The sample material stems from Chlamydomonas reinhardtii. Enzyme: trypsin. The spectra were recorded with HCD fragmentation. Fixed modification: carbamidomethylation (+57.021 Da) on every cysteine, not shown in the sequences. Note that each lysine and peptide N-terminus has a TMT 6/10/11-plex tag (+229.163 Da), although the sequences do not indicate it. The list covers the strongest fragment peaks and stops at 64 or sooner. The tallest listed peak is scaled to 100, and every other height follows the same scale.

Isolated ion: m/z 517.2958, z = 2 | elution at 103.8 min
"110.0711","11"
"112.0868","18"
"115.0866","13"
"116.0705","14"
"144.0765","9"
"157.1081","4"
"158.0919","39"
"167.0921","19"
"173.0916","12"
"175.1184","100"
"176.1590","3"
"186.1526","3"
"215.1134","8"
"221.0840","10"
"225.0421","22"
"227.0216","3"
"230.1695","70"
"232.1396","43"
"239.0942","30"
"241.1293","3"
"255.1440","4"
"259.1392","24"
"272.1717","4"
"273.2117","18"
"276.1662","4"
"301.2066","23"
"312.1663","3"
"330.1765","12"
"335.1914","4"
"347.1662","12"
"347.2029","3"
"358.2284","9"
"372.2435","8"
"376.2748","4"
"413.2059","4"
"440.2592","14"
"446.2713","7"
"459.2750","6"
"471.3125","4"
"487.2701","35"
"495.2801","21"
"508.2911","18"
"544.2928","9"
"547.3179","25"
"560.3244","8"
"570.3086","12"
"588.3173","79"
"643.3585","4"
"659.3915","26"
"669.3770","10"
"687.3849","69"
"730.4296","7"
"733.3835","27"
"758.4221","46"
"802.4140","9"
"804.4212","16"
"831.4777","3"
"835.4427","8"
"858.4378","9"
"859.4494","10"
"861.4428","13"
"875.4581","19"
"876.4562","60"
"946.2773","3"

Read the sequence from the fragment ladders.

Precursor record: m/z 517.2958 | charge 2+ | neutral mass 1032.577 Da.

y series | from C-terminus | start H2O + H+ (19.018):
y1 175.1184: +156.1006 = R
y2 276.1662: +101.0478 = T
y3 347.2029: +71.0367 = A
y4 446.2713: +99.0684 = V
y5 547.3179: +101.0466 = T
y? 733.3835: +186.0656 = a gap that could be W, or A + D, or E + G
MH+ minus the last y ion: 300.20 = A with the terminal +229.16

From the N-terminus, the b series, with one proton (1.007) as its origin:
b1 301.2066: +300.1993 = A with the terminal +229.16
b2 358.2284: +57.0218 = G
b3 487.2701: +129.0417 = E
b4 588.3173: +101.0472 = T
b5 687.3849: +99.0676 = V
b6 758.4221: +71.0372 = A
Last b ion to whole peptide (MH+, less water): 257.15 = a gap that could be R + T

Spectrum assigned to AGETVATR (calc. 1032.577 Da).

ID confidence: confident, 99%
Peak annotations:
* 175.1184 = y1+
* 588.3173 = b4+
* 230.1695 = cleaved tag
* 687.3849 = b5+
* 758.4221 = b6+
* 158.0919 = y1-NH3+
* 487.2701 = b3+
* 733.3835 = y7+
* 659.3915 = a5+
* 547.3179 = y5+
* 259.1392 = y2-NH3+
* 301.2066 = b1+
* 508.2911 = prec-H2O++
* 273.2117 = a1+
* 112.0868 = immonium R-NH3
* 173.0916 = internal AT
* 330.1765 = y3-NH3+
* 570.3086 = b4-H2O+
* 669.3770 = b5-H2O+
* 358.2284 = b2+
* 560.3244 = a4+
* 446.2713 = y4+
* 730.4296 = a6+
* 459.2750 = a3+
* 157.1081 = y1-H2O+
* 276.1662 = y2+
* 347.2029 = y3+